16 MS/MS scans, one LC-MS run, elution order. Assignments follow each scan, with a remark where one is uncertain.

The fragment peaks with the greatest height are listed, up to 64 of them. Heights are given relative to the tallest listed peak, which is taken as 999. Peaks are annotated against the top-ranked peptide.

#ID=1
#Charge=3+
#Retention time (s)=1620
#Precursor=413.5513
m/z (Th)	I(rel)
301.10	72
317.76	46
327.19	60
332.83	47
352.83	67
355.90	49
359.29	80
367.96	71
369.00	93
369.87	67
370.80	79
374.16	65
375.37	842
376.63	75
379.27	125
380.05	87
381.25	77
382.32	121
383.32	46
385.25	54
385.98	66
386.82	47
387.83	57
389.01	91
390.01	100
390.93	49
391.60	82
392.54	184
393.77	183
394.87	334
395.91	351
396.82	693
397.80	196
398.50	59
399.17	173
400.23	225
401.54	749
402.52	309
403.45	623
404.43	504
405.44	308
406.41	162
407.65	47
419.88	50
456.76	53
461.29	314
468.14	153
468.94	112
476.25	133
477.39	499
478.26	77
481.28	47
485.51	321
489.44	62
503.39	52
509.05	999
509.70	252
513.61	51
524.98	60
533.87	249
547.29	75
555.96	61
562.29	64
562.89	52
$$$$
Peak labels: 476.25 is y4 | 477.39 is y8(2+) | 533.87 is y9(2+) | 375.37 is y10(3+) | 382.32 is b7(2+)
Proposed sequence: DGIDKYASNKK
Probability: 90%
Runners-up: none
Formula: C53H87N15O19
Mass error: +1.5 ppm
Share of listed intensity explained: 16%
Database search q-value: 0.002

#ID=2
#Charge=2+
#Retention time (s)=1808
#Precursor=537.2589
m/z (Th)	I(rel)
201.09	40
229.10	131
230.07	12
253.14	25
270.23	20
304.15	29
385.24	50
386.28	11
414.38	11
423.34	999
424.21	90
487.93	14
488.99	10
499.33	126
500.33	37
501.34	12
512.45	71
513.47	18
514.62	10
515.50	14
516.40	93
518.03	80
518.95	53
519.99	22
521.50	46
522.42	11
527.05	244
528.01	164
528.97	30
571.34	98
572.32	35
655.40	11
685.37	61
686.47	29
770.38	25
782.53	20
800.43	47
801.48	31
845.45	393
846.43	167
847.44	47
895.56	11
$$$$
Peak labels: -
Proposed sequence: unassigned

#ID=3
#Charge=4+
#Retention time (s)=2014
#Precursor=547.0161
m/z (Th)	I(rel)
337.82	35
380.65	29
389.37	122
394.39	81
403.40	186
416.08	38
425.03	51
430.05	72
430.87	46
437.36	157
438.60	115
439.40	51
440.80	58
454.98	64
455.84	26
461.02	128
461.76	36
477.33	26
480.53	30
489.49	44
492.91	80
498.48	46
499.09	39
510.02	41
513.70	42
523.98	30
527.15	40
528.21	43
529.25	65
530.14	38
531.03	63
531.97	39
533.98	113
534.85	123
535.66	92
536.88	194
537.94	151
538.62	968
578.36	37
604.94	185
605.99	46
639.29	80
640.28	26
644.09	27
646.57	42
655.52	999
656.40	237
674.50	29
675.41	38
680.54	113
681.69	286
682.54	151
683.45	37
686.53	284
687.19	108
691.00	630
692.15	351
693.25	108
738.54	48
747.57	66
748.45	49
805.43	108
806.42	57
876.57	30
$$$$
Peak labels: -
Proposed sequence: not identified

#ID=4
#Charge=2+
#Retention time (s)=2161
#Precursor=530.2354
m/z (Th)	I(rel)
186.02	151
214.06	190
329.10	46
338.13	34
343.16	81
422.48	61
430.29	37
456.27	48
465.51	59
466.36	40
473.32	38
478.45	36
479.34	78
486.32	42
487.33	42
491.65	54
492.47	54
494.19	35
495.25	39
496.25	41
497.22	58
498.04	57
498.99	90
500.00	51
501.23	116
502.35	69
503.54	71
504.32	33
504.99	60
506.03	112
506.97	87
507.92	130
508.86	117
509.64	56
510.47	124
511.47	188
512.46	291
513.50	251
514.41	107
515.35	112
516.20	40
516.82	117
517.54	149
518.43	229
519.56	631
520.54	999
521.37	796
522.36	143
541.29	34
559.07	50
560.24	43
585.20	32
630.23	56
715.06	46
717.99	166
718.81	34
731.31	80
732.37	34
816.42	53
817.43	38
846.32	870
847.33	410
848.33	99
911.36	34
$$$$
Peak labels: 338.13 is y2 | 501.23 is y3 | 630.23 is y4 | 731.31 is y5 | 846.32 is y6 | 214.06 is b2 | 329.10 is b3 | 430.29 is b4 | 559.07 is b5 | 541.29 is b5-18 | 186.02 is a2 | 732.37 is y5 isotope | 847.33 is y6 isotope
Proposed sequence: NVDTEYYR
Probability: 65%
Runners-up: none

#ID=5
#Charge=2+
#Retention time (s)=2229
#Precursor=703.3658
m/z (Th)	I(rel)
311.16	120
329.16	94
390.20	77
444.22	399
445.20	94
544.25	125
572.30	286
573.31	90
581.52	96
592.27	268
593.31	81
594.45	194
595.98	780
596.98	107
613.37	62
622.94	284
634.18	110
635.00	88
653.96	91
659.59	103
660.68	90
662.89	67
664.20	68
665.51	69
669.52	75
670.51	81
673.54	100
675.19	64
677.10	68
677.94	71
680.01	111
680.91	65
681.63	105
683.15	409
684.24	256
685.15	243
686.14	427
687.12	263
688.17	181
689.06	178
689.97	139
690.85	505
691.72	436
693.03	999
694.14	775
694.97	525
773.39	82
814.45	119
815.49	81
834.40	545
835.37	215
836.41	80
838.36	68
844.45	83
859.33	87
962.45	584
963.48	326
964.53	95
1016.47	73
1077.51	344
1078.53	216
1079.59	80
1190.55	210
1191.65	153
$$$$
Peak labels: -
Proposed sequence: no reliable match

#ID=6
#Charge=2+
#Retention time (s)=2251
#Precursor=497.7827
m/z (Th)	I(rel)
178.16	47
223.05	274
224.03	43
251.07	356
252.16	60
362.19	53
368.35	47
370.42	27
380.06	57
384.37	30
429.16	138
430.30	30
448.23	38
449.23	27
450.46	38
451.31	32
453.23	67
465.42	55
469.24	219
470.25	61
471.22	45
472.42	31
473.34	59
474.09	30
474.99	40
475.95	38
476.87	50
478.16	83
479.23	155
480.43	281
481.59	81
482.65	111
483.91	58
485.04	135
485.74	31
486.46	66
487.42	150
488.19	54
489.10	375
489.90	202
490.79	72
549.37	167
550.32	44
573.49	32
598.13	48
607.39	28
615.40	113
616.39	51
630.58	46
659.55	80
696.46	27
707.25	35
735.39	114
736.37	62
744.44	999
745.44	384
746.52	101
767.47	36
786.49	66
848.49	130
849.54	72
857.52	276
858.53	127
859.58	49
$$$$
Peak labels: 615.40 is y5 | 744.44 is y6 | 857.52 is y7 | 251.07 is b2 | 607.39 is b5 | 735.39 is b6 | 848.49 is b7 | 362.19 is b3-18 | 223.05 is a2 | 489.10 is p-18(2+) | 616.39 is y5 isotope | 736.37 is b6 isotope | 745.44 is y6 isotope | 849.54 is b7 isotope | 858.53 is y7 isotope
Proposed sequence: HIELNQIK
Probability: 65%
Runners-up: none

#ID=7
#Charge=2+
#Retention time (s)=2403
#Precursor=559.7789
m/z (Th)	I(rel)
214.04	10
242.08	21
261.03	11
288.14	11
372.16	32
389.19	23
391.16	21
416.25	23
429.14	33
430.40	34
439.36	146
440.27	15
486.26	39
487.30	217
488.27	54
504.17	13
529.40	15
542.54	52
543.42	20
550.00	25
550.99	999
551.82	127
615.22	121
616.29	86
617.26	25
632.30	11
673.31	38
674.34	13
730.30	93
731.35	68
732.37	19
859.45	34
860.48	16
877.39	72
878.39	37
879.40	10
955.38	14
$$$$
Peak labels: 487.30 is y4 | 616.29 is y5 | 673.31 is y6 | 730.30 is y7 | 877.39 is y8 | 439.36 is y8(2+) | 242.08 is b2 | 389.19 is b3 | 632.30 is b6 | 859.45 is y8-18 | 429.14 is b4-17 | 486.26 is b5-17 | 615.22 is b6-17 | 550.99 is p-18(2+) | 488.27 is y4 isotope | 617.26 is y5 isotope | 674.34 is y6 isotope | 860.48 is y8-18 isotope | 878.39 is y8 isotope
Proposed sequence: QLFGGEPNEK
Probability: 95%
Runners-up: none
Formula: C49H75N13O17
Mass error: +2.6 ppm
Share of listed intensity explained: 80%
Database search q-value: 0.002

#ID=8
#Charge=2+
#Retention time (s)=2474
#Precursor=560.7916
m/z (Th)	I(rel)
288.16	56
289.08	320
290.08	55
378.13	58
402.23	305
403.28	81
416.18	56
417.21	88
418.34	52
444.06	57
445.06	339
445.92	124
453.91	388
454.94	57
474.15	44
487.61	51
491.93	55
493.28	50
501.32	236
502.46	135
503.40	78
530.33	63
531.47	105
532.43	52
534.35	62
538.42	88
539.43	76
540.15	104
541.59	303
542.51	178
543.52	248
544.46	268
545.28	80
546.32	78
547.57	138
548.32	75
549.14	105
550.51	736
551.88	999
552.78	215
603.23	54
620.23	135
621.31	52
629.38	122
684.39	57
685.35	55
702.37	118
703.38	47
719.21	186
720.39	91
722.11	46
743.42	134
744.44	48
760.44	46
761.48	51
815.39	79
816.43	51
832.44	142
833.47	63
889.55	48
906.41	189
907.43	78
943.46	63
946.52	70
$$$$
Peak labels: 289.08 is y2 | 402.23 is y3 | 501.32 is y4 | 629.38 is y5 | 743.42 is y6 | 906.41 is y7 | 453.91 is y7(2+) | 378.13 is b3 | 620.23 is b5 | 719.21 is b6 | 832.44 is b7 | 946.52 is b8 | 474.15 is b4-18 | 603.23 is b5-17 | 702.37 is b6-17 | 815.39 is b7-17 | 551.88 is p-18(2+) | 403.28 is y3 isotope | 621.31 is b5 isotope | 703.38 is b6-17 isotope | 720.39 is b6 isotope | 744.44 is y6 isotope | 816.43 is b7-17 isotope | 833.47 is b7 isotope | 907.43 is y7 isotope
Proposed sequence: VDYNQVINR
Probability: 99%
Runners-up: none
Formula: C48H77N15O16
Mass error: +1.2 ppm
Share of listed intensity explained: 47%
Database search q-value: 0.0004

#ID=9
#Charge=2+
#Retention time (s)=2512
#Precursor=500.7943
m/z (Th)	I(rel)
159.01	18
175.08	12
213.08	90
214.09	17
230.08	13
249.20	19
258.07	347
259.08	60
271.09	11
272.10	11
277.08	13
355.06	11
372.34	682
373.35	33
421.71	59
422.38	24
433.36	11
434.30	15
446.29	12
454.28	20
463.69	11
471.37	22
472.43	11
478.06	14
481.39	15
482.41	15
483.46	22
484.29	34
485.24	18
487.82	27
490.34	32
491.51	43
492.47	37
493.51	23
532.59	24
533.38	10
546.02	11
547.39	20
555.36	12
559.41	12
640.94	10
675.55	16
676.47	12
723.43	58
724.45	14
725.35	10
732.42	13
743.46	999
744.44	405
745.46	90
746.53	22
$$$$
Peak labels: 547.39 is y5 | 743.46 is y7 | 372.34 is y7(2+) | 421.71 is y8(2+) | 258.07 is b3 | 454.28 is b5 | 744.44 is y7 isotope
Proposed sequence: TGVPVTSLAR
Probability: 90%
Runners-up: none
Formula: C43H77N13O14
Mass error: +2.7 ppm
Share of listed intensity explained: 72%
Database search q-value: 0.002
Protein's organism: Streptococcus agalactiae

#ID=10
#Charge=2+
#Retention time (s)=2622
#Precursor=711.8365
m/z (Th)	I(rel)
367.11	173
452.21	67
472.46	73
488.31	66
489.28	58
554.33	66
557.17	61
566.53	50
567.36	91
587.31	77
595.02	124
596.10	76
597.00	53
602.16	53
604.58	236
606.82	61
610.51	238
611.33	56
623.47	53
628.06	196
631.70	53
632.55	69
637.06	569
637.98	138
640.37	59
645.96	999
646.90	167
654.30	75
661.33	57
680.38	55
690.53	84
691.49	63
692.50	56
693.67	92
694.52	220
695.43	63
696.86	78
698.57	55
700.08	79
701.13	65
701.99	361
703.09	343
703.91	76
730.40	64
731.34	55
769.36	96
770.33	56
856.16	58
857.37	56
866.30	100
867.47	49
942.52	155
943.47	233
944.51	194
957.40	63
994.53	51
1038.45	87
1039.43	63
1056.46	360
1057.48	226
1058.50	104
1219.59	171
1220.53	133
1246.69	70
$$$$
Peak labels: -
Proposed sequence: no reliable match

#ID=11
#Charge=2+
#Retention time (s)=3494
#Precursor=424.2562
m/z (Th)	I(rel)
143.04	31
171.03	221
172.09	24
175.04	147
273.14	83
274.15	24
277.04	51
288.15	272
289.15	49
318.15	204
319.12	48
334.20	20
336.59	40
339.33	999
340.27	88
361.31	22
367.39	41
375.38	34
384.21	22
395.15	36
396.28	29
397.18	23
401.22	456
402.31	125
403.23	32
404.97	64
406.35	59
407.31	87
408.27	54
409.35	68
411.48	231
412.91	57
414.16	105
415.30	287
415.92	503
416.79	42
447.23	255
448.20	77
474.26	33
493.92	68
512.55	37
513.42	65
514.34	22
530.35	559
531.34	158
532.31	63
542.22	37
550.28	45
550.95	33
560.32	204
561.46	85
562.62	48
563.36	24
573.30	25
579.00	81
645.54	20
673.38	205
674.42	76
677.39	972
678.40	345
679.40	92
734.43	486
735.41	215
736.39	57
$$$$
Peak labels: 175.04 is y1 | 288.15 is y2 | 401.22 is y3 | 530.35 is y4 | 677.39 is y5 | 339.33 is y5(2+) | 734.43 is y6 | 171.03 is b2 | 318.15 is b3 | 447.23 is b4 | 560.32 is b5 | 673.38 is b6 | 384.21 is y3-17 | 542.22 is b5-18 | 143.04 is a2 | 415.30 is p-18(2+) | 402.31 is y3 isotope | 448.20 is b4 isotope | 531.34 is y4 isotope | 561.46 is b5 isotope | 674.42 is b6 isotope | 678.40 is y5 isotope | 735.41 is y6 isotope
Proposed sequence: LGFEIIR
Probability: 99%
Runners-up: none
Formula: C40H66N10O10
Mass error: +1.8 ppm
Share of listed intensity explained: 71%
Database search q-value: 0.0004

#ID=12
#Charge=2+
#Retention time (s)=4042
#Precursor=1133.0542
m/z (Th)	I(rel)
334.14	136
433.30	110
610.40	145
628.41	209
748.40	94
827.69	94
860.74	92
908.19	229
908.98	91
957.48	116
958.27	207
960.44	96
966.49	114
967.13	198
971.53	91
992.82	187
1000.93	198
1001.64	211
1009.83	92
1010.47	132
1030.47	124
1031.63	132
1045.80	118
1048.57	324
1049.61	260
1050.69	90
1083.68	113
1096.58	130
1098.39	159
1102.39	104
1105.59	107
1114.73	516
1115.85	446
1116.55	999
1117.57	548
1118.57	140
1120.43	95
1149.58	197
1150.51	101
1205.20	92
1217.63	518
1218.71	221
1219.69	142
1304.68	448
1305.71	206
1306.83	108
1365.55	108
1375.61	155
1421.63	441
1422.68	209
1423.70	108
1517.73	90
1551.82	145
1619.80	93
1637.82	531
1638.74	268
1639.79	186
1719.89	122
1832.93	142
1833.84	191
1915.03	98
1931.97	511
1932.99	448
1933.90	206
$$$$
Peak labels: -
Proposed sequence: none found

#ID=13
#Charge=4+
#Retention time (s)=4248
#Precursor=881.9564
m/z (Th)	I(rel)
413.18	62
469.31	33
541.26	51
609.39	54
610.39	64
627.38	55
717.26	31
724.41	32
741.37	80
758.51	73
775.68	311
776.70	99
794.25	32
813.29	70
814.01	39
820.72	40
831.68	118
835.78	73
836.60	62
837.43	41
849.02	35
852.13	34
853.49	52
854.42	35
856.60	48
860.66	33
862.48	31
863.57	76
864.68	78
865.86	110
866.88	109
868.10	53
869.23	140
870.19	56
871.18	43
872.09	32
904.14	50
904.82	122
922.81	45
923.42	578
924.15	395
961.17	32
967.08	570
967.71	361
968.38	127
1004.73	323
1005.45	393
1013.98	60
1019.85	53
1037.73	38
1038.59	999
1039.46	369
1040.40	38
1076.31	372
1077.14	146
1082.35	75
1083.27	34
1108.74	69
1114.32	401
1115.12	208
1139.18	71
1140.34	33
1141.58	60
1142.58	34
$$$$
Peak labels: 469.31 is y4 | 967.71 is y9 | 865.86 is y27(3+) | 923.42 is y29(3+) | 967.08 is y30(3+) | 1004.73 is y31(3+) | 1038.59 is y32(3+) | 1076.31 is y33(3+) | 1114.32 is y34(3+) | 413.18 is b4 | 627.38 is b6 | 758.51 is b7 | 968.38 is b21(2+) | 609.39 is b6-18 | 610.39 is b6-17 | 741.37 is b7-17
Proposed sequence: NANLTLMGDSAGGGLALGLAHALSHQSGQEAIPQPK
Probability: 90%
Runners-up: none
Formula: C150H246N46O50S
Mass error: +3.5 ppm
Share of listed intensity explained: 51%
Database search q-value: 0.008

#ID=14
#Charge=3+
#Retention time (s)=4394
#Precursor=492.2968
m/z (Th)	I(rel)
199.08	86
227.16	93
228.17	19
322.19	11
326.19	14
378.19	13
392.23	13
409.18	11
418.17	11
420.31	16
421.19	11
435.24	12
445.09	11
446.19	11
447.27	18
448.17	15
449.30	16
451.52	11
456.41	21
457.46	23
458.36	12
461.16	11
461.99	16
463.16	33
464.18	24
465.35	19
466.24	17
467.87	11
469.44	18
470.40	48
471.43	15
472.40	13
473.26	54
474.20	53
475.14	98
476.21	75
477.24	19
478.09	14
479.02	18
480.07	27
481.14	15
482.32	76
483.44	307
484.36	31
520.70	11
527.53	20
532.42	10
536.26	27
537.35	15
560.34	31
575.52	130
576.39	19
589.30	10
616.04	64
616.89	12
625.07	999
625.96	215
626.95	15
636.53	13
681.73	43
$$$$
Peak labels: 536.26 is y4 | 475.14 is y7(2+) | 575.52 is y9(2+) | 625.07 is y10(2+) | 681.73 is y11(2+) | 227.16 is b2 | 470.40 is b8(2+) | 199.08 is a2
Proposed sequence: LLVSIHYLTLFR
Probability: 90%
Runners-up: none
Formula: C72H115N17O16
Mass error: -1.5 ppm
Share of listed intensity explained: 49%
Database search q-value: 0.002

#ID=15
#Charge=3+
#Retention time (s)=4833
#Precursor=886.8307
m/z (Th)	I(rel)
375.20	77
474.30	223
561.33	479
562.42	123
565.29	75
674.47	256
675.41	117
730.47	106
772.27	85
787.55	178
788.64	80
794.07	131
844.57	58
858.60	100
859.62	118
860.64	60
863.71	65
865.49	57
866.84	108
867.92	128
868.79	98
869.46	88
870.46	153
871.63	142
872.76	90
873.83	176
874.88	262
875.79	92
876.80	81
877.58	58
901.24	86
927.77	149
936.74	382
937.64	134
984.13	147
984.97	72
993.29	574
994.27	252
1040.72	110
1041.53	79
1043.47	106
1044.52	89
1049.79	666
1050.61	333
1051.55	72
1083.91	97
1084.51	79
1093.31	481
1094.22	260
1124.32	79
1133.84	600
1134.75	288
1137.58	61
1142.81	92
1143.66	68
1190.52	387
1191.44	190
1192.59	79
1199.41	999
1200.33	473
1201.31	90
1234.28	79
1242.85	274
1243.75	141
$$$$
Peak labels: 375.20 is y3 | 474.30 is y4 | 561.33 is y5 | 674.47 is y6 | 787.55 is y7 | 858.60 is y8 | 867.92 is y24(3+) | 565.29 is b11(2+) | 844.57 is b16(2+) | 901.24 is b17(2+) | 936.74 is b18(2+) | 993.29 is b19(2+) | 1049.79 is b20(2+) | 1093.31 is b21(2+) | 1142.81 is b22(2+) | 1199.41 is b23(2+) | 1242.85 is b24(2+) | 863.71 is y16-18(2+) | 984.13 is b19-18(2+) | 1040.72 is b20-18(2+) | 1133.84 is b22-18(2+) | 562.42 is y5 isotope | 675.41 is y6 isotope | 788.64 is y7 isotope
Proposed sequence: GTEVLIQSSLTADKEDLAILSVLSR
Probability: 90%
Runners-up: none
Formula: C115H200N30O41
Mass error: +8.1 ppm
Share of listed intensity explained: 53%
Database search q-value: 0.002

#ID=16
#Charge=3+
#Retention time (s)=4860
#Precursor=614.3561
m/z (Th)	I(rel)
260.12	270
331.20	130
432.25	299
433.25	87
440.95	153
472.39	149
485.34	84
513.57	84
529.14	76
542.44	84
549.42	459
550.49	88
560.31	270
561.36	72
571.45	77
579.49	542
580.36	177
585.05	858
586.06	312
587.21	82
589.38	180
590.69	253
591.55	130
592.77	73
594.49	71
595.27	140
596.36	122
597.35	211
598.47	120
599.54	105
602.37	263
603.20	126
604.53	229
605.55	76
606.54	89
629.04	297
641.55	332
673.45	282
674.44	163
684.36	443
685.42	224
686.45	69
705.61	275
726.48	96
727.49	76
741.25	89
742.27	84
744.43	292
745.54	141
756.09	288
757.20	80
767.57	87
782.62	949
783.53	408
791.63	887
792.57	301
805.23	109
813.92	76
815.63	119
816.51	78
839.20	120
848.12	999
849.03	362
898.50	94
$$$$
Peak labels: -
Proposed sequence: unassigned

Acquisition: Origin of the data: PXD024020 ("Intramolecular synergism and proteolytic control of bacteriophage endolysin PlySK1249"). The study's record names Streptococcus agalactiae FSL S3-026 and Streptococcus dysgalactiae subsp. equisimilis SK1249. The study examines how the multidomain architecture of the Streptococcus dysgalactiae phage endolysin PlySK1249 (amidase, LysM binding and CHAP endopeptidase domains) contributes to lysis and how host cell wall proteases cleave it. LC-MS/MS was used for three purposes: peptidoglycan digests from the full enzyme and truncated constructs, gel bands of proteolysed endolysin, and size-exclusion fractions of a cell wall protein extract, to identify the proteases. The digesting enzyme was trypsin. Low-resolution MS/MS; allow 0.5 m/z on fragment masses.